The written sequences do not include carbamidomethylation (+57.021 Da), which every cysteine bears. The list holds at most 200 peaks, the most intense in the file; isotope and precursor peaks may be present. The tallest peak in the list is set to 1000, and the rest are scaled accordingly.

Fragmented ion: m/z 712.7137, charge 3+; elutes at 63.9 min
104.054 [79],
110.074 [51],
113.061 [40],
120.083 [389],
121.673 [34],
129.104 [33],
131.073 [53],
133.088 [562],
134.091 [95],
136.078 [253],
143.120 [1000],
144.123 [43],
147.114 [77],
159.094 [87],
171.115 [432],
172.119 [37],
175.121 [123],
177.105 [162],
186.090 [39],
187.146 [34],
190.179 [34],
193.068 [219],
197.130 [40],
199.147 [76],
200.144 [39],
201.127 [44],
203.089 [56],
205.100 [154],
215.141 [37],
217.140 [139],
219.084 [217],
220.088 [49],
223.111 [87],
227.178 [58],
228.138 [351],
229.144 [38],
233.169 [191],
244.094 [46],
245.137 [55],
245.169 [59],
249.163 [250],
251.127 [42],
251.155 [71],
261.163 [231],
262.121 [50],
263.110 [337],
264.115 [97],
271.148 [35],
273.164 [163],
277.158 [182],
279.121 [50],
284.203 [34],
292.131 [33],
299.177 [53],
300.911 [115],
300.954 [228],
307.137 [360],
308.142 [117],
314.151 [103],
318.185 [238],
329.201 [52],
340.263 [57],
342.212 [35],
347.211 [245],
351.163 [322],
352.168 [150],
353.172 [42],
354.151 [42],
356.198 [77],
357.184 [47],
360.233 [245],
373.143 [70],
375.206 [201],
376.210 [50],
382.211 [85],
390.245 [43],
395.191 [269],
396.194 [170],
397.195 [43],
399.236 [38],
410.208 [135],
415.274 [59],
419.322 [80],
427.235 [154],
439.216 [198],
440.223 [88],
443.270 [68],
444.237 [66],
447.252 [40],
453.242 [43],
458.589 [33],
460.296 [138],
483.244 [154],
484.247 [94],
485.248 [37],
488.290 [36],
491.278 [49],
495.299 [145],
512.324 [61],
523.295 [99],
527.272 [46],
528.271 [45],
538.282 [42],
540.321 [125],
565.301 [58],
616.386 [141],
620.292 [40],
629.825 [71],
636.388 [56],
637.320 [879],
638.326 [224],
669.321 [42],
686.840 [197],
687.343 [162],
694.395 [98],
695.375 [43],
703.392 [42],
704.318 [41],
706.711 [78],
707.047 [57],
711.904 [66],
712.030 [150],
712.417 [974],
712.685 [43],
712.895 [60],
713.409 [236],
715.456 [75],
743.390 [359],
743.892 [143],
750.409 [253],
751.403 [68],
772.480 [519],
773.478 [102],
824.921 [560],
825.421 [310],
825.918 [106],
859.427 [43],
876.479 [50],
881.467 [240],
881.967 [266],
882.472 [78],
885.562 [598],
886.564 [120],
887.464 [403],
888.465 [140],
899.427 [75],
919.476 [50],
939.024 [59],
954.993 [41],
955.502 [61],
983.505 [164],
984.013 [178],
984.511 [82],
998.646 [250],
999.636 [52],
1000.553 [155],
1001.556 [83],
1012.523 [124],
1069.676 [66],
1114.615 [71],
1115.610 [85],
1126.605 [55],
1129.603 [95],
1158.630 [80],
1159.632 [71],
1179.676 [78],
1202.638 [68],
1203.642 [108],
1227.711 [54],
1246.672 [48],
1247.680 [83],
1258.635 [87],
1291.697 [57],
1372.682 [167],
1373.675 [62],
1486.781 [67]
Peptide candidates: {"GIGFLYINEEIHLPSFMR": "99%"}
PTMs: none | Monoisotopic mass: 2135.0874 Da | Precursor error: +14.9 ppm | Explained intensity: 41% | Cleavages seen: 13 of 17 | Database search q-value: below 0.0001
What each peak is:
143.120,a2+
637.320,y5+
824.921,y13++
171.115,b2+
887.464,y7+
120.083,immonium F
743.390,y12++
228.138,b3+
825.421,y13++ isotope
881.967,y14++ isotope
136.078,immonium Y
750.409,y6+
347.211,a4+
881.467,y14++
318.185,int. IGF
638.326,y5+ isotope
375.206,b4+
686.840,y11++
984.013,y16++ isotope
1372.682,y11+
983.505,y16++
687.343,y11++ isotope
1000.553,y8+
743.892,y12++ isotope
888.465,y7+ isotope
460.296,a5+
175.121,y1+
825.918,y13++ 2nd isotope
1129.603,y9+
1258.635,y10+
1001.556,y8+ isotope
984.511,y16++ 2nd isotope
104.054,immonium M
706.711,prec-H2O+++
882.472,y14++ 2nd isotope
629.825,y10++
373.143,int. NEE
444.237,y7++
1373.675,y11+ isotope
955.502,y15++ isotope
565.301,y9++
707.047,prec-H2O+++ isotope
110.074,immonium H
262.121,y4-NH3++
376.210,b4+ isotope
357.184,int. INE
144.123,a2+ isotope
390.245,int. LYI
954.993,y15++
620.292,y5-NH3+
200.144,a3+
172.119,b2+ isotope
488.290,b5+
Another precursor seems to contribute: LGANAILGVSIAVAR/2 at m/z 712.94, with b4+ 356.198, b5+ 427.235, b6+ 540.321, y6+ 616.386, y7+ 715.456, y8+ 772.480, y9+ 885.562, y10+ 998.646

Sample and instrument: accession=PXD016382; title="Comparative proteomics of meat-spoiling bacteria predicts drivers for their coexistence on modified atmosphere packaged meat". Sample details: material: bacterial cells; medium: meat simulation medium; time: exponential growth phase. Peptides were generated by digestion with trypsin. Spectra were acquired by HCD fragmentation; the instrument was Q Exactive HF-X.